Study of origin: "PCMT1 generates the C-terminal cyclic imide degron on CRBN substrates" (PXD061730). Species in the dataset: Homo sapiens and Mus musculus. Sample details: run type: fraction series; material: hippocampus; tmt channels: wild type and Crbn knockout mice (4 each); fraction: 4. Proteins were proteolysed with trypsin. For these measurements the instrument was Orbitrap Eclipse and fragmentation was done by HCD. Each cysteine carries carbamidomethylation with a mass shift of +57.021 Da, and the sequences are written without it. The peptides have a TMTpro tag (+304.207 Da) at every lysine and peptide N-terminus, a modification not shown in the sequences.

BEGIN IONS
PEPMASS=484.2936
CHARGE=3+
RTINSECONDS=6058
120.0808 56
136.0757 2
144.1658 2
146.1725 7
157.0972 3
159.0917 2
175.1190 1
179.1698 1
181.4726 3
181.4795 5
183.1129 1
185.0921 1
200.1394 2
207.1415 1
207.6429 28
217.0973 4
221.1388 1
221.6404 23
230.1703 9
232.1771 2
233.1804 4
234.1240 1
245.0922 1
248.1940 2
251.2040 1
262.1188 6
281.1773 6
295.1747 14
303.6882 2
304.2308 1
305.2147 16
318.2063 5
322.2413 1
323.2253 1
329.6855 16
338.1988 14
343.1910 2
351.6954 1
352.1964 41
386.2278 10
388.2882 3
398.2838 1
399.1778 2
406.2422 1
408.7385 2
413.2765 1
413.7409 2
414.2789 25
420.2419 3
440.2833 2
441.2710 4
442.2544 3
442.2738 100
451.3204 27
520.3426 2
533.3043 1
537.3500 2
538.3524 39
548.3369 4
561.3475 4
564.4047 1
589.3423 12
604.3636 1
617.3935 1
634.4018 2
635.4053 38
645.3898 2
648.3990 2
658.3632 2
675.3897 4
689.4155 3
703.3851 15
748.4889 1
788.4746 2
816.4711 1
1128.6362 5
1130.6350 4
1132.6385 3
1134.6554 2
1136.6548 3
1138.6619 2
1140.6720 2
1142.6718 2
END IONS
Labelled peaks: {"120.08": "immonium F", "157.10": "PS-CO internal", "185.09": "PS internal", "221.64": "b(1)++", "234.12": "FN-CO internal", "262.12": "FN internal", "295.17": "b(2)++", "305.21": "whole tag", "318.21": "y(3)++", "343.19": "b(3)-H2O++", "352.20": "b(3)++", "408.74": "b(4)++", "414.28": "a(1)", "442.27": "b(1)", "451.32": "y(1)", "520.34": "y(2)-H2O", "538.35": "y(2)", "561.35": "a(2)", "589.34": "b(2)", "617.39": "y(3)-H2O", "635.41": "y(3)", "675.39": "a(3)", "703.39": "b(3)", "748.49": "y(4)", "788.47": "a(4)", "816.47": "b(4)"}
Top candidate: HFNLPSK (near certain)
Mods: only the fixed ones
Molecular formula: C55[13C]14H109N13[15N]4O16
Calculated monoisotopic mass: 1449.8589 Da
Backbone bonds with an ion: 6 of 6
Measured neutral mass: 1449.859 Da
Stretches of unproven order: none